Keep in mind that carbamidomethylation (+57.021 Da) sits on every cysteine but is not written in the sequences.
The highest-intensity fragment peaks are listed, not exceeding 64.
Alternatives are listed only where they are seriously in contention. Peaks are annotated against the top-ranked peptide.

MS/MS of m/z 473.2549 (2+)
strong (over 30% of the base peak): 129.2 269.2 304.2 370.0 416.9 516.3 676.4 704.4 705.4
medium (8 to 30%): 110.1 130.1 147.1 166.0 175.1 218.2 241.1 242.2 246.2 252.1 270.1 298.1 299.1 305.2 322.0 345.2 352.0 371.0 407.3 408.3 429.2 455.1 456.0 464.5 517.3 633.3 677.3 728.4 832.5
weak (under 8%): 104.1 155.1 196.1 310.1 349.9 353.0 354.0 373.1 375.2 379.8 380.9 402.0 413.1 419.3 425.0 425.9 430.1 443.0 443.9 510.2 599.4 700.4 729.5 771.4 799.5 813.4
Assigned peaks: 175.1 y1 +R, 246.2 y2 +A, 375.2 y3 +E, 633.3 y5 +EE, 704.4 y6 +A, 832.5 y7 +K, 416.9 y7++, 700.4 b6, 771.4 b7 +A, 464.5 prec-H2O++, 705.4 y6 isotope
Match: IKAEEEAR
Probability: 45%
Competing matches: LKAEEEAR (45%)
Measured neutral mass: 944.495 Da

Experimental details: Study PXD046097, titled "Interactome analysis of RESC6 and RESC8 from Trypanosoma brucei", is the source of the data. Derived from Trypanosoma brucei. Peptides were produced with trypsin as the protease. Fragmentation was carried out by HCD, with Orbitrap Fusion Lumos as the instrument. Low-resolution MS/MS; allow 0.5 m/z on fragment masses.